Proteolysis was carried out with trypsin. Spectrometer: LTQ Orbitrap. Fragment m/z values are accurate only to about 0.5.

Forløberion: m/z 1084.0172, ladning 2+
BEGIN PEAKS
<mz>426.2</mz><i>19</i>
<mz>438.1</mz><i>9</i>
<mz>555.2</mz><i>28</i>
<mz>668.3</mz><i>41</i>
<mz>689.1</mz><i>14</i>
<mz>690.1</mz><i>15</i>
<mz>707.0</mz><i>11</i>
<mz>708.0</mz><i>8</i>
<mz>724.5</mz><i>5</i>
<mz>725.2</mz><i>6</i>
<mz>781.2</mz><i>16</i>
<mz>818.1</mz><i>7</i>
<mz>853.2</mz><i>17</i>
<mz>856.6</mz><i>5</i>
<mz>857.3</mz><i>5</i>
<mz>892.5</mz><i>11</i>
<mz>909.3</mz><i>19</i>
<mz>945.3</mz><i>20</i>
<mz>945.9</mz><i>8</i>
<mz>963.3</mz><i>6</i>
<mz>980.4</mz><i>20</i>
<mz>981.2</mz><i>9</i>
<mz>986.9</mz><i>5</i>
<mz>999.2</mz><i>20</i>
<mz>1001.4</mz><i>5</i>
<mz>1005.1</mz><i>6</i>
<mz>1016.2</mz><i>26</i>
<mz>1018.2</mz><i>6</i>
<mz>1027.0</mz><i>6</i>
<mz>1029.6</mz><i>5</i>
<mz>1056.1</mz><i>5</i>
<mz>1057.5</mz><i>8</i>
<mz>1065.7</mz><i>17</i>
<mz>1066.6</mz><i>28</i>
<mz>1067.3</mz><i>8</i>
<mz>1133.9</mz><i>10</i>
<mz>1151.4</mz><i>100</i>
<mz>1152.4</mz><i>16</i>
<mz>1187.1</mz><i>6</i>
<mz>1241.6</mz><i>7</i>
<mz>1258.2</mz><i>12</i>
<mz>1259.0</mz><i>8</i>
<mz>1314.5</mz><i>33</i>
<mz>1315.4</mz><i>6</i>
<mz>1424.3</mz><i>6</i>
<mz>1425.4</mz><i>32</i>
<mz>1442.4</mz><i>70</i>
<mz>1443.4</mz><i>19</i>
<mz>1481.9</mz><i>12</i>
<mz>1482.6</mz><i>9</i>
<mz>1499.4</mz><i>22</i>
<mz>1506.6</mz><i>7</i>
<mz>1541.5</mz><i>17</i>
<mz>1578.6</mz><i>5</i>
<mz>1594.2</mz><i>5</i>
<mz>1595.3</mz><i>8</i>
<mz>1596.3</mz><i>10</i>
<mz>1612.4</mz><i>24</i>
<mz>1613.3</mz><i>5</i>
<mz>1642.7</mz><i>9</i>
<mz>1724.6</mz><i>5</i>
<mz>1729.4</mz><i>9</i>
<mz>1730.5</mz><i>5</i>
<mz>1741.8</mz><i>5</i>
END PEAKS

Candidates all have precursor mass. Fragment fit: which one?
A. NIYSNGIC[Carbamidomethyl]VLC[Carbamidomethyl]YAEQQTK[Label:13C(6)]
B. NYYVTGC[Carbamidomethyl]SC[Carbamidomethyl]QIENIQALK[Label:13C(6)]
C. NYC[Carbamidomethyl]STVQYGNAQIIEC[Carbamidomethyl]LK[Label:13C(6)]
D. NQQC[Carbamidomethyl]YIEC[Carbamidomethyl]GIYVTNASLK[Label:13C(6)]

Choice C, NYC[Carbamidomethyl]STVQYGNAQIIEC[Carbamidomethyl]LK[Label:13C(6)]. Tally of matched b and y ions: 1 for A, 2 for B, 23 for C and 2 for D.

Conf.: 0.99
Peak identities:
426.2,y3+ +C[Carbamidomethyl]LK[Label:13C(6)]
555.2,y4+ +E
668.3,y5+ +I
781.2,y6+ +I
909.3,y7+ +Q
980.4,y8+ +A
1151.4,y10+ +GN
1314.5,y11+ +Y
1442.4,y12+ +Q
1541.5,y13+ +V
1642.7,y14+ +T
945.3,y16++ +C[Carbamidomethyl]S
1027.0,y17++ +Y
438.1,b3+ +NYC[Carbamidomethyl]
725.2,b6+ +STV
853.2,b7+ +Q
1016.2,b8+ +Y
1258.2,b11+ +GNA
1499.4,b13+ +QI
1612.4,b14+ +I
1741.8,b15+ +E
963.3,y8-NH3+
707.0,b6-H2O+
999.2,b8-NH3+
1056.1,b9-NH3+
1724.6,b15-NH3+
981.2,y8+ isotope
1152.4,y10+ isotope
1259.0,b11+ isotope
1315.4,y11+ isotope
1443.4,y12+ isotope
1613.3,b14+ isotope